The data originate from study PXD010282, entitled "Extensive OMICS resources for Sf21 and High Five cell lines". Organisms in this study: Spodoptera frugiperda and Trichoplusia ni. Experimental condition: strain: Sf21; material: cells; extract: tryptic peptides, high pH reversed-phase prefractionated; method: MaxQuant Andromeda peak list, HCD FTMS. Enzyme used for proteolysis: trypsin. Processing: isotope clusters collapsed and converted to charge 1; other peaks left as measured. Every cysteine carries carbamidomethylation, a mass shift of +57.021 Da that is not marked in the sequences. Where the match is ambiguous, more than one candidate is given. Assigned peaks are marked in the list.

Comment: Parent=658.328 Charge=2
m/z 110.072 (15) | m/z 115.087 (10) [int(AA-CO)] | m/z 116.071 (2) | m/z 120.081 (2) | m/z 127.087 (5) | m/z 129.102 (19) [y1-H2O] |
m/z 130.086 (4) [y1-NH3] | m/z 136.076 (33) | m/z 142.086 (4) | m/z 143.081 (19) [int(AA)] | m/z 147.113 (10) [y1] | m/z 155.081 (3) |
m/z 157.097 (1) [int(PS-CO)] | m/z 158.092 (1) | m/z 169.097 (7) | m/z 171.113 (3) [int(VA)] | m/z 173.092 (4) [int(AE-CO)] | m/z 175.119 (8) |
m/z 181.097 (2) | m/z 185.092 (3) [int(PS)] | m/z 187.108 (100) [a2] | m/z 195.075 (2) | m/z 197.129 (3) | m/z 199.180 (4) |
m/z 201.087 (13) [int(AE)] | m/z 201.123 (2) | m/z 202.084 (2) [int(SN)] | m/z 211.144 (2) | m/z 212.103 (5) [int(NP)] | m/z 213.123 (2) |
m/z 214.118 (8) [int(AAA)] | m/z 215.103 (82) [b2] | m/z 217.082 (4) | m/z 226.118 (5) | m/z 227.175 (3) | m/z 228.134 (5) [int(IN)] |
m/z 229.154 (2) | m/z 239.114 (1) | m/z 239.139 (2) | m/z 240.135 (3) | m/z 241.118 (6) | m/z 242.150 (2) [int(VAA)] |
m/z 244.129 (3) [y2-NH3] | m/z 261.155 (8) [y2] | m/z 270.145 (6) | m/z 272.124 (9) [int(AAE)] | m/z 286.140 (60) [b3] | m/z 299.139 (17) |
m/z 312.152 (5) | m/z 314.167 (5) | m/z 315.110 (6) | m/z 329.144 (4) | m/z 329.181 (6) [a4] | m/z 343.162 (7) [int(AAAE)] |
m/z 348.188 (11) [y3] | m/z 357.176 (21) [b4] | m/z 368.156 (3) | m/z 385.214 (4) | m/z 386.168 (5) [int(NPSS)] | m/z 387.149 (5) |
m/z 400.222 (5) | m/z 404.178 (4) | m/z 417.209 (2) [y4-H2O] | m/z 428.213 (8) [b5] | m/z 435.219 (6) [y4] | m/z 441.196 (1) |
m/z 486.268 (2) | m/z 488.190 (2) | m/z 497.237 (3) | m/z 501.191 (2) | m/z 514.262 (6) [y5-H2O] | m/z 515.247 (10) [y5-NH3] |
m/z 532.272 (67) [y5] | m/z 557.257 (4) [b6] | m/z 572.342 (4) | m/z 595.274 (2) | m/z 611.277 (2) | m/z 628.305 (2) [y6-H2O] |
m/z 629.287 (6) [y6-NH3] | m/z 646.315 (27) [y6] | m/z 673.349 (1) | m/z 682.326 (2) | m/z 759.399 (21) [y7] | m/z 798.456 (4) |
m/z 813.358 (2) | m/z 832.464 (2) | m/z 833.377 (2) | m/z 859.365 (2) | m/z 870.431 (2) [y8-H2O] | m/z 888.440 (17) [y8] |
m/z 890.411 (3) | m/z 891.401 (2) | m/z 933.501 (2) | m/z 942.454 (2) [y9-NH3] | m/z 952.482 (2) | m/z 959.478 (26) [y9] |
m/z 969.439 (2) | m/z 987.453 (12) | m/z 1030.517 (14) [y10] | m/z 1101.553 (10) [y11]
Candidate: DVAAAEINPSSNK (prob. 99%)
Formula: C54H90N16O22
Bond coverage: 11 of 12
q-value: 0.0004
Measured neutral mass: 1314.641 Da